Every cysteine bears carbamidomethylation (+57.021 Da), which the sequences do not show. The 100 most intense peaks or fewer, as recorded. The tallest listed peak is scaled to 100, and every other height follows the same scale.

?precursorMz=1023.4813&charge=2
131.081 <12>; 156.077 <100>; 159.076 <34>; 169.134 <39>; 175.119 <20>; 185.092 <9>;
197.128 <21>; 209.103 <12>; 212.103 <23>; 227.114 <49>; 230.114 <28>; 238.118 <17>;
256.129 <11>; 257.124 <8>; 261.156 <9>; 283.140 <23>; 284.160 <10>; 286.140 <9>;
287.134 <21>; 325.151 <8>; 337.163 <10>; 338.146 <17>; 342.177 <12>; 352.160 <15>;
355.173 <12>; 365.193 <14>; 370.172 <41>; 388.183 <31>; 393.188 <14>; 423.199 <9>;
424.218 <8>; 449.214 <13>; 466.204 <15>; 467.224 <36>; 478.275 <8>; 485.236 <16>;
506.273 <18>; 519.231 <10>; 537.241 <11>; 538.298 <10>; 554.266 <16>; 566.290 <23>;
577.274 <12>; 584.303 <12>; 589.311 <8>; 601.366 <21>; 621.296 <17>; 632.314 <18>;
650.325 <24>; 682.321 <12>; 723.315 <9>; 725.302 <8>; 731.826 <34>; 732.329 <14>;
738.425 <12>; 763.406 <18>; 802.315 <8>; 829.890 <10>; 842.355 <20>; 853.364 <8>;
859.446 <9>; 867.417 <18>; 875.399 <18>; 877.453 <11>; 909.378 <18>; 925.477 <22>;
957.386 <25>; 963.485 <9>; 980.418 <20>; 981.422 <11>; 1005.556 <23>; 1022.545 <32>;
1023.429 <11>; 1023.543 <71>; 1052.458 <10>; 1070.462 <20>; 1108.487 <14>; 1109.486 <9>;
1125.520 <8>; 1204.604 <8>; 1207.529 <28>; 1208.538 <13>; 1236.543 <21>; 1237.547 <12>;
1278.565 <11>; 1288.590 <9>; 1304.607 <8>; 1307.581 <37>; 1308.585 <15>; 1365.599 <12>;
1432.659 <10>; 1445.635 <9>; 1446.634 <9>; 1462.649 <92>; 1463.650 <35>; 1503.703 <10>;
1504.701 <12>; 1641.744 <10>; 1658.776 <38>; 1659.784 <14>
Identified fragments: 156.08 (y1), 227.11 (y2), 355.17 (y3), 554.27 (y5), 682.32 (y6), 842.36 (y7), 957.39 (y8), 1070.46 (y9), 1207.53 (y10), 1278.57 (y11), 1365.60 (y12), 1462.65 (y13), 731.83 (y13 2+), 1658.78 (y15), 829.89 (y15 2+), 159.08 (b2), 230.11 (b3), 287.13 (b4), 388.18 (b5), 485.24 (b6), 584.30 (b7), 1204.60 (b13), 209.10 (y2-H2O), 337.16 (y3-H2O), 338.15 (y3-NH3), 466.20 (y4-NH3), 537.24 (y5-NH3), 1052.46 (y9-H2O), 1445.64 (y13-NH3), 723.32 (y13-NH3 2+), 1641.74 (y15-NH3), 212.10 (b3-H2O), 370.17 (b5-H2O), 467.22 (b6-H2O), 566.29 (b7-H2O), 131.08 (a2), 169.13 (internal PV-CO), 185.09 (internal PS), 197.13 (internal PV), 238.12 (internal GTP-H2O), 256.13 (internal GTP), 257.12 (internal QQ), 284.16 (internal VPS), 393.19 (internal PSAH), 506.27 (internal PSAHL), 589.31 (internal PVPSAH), 621.30 (internal PSAHLD), 732.33 (y13 2+ M+1), 1208.54 (y10 M+1), 1446.63 (y13-NH3 M+1), 1463.65 (y13 M+1), 1659.78 (y15 M+1)
Leading candidate: SAAGTPVPSAHLDCQAQQAH (confidence 0.99)
PTMs: only the fixed ones; Formula: C84H132N28O30S; Calculated mass: 2044.9385 Da; Error: +4.7 ppm; Explained intensity: 60%; Bonds covered: 17 of 19; Protein match: Enhancer of mRNA-decapping protein 4 (EDC4, Q6P2E9); Taxon: Homo sapiens; Order taken from the database: S1-A2, A16-Q17

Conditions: The analysed material came from Homo sapiens. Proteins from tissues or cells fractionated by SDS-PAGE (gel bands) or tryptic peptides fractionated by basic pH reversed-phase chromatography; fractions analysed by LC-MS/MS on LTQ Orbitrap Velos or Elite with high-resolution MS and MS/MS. Experimental condition: clinical group: histologically normal; time: fetal; material: brain; extract: basic reversed-phase peptide fractionation; method: basic reversed-phase fractionation, LTQ Orbitrap Elite; fraction: 20. Fragmented using HCD.